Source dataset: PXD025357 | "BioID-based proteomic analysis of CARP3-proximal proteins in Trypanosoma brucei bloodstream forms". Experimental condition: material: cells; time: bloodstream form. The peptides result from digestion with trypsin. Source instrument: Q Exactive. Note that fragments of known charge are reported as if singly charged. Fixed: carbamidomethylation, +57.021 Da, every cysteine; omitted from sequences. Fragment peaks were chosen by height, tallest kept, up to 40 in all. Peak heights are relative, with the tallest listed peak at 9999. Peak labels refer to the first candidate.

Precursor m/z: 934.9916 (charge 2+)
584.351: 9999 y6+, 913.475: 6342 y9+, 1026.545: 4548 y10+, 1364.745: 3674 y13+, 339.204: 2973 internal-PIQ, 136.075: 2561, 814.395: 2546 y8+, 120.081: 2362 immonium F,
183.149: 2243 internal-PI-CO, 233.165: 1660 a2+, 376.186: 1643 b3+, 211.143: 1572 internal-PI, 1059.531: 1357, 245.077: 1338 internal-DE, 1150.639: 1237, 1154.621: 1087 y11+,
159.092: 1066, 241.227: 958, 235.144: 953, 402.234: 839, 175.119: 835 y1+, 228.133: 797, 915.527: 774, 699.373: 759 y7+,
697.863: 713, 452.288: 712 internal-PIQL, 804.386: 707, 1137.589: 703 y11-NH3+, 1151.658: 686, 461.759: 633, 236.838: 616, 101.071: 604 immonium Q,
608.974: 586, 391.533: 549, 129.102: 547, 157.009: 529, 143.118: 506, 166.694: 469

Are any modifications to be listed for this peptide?
No, nothing to report.

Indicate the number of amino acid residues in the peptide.
Number of residues: 17.

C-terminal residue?
Arginine, written R.

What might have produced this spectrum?
LFDEPIQLVDDPVAAAR
How sure: 0.99

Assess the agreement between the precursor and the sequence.
The theoretical value, m/z 934.9913, yields a relative error of +0.4 ppm.

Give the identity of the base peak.
m/z: 584.351 | Ion: y6+ | Description: the last 6 residues (PVAAAR), charge 1+

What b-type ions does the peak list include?
b3.